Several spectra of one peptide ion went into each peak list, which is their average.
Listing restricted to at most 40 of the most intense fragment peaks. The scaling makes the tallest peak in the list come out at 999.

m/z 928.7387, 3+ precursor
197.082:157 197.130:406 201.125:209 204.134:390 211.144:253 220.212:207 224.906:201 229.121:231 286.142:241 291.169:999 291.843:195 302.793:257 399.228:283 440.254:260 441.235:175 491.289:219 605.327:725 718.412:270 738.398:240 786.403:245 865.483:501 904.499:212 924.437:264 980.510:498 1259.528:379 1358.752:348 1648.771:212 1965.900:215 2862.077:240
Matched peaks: y2+ at 204.134; y3+ at 291.169; y5+ at 491.289; y6+ at 605.327; y7+ at 718.412; y8+ at 865.483; y9+ at 980.510; y12+ at 1648.771; b4+ at 399.228; internal-TV at 201.125; internal-ID at 229.121; internal-GID at 286.142
Best candidate: IGIDDQDSYEFLC(+305.07)DFINTVSGK
Reliability: very likely
Theoretical neutral mass: 2783.1942 Da

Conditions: The sample is from Escherichia coli. The technique used to fragment the peptides was HCD.